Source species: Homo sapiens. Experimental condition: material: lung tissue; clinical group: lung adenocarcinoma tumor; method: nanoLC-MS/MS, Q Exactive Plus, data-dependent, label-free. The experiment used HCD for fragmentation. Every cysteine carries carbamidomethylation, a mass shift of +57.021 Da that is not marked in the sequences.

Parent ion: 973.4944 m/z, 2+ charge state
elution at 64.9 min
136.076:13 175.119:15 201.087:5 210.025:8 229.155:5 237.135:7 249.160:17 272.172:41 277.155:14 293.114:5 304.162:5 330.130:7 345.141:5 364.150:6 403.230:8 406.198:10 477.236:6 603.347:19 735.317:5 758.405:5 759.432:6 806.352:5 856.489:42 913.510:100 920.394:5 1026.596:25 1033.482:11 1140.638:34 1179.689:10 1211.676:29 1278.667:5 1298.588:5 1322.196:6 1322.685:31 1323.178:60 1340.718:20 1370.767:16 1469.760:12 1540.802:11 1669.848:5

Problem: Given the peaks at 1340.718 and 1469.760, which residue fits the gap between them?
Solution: The gap is 129.042, which matches glutamate (E), residue mass 129.043.

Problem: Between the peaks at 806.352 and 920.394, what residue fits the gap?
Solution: The distance between the peaks is 114.042, which fits the residue mass of asparagine (N), 114.043.

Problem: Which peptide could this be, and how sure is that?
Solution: LYEAEEANLGPGVSIVER - 99%

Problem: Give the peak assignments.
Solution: 175.119: y1+; 304.162: y2+; 403.230: y3+; 603.347: y5+; 759.432: y7+; 856.489: y8+; 913.510: y9+; 1026.596: y10+; 1140.638: y11+; 1211.676: y12+; 1340.718: y13+; 1469.760: y14+; 1540.802: y15+; 1669.848: y16+; 277.155: b2+; 406.198: b3+; 477.236: b4+; 735.317: b6+; 806.352: b7+; 920.394: b8+; 1033.482: b9+; 249.160: a2+; 201.087: int EA; 293.114: int YE; 330.130: int EAE; 364.150: int YEA; 136.076: Imm-Y

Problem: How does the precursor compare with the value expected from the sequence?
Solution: The calculated m/z equals 973.4969; accordingly, the error equals -2.6 ppm.

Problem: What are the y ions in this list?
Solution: y1, y2, y3, y5, y7, y8, y9, y10, y11, y12, y13, y14, y15 and y16.

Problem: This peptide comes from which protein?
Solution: Laminin subunit beta-1 (LAMB1, P07942), residues 556 to 573.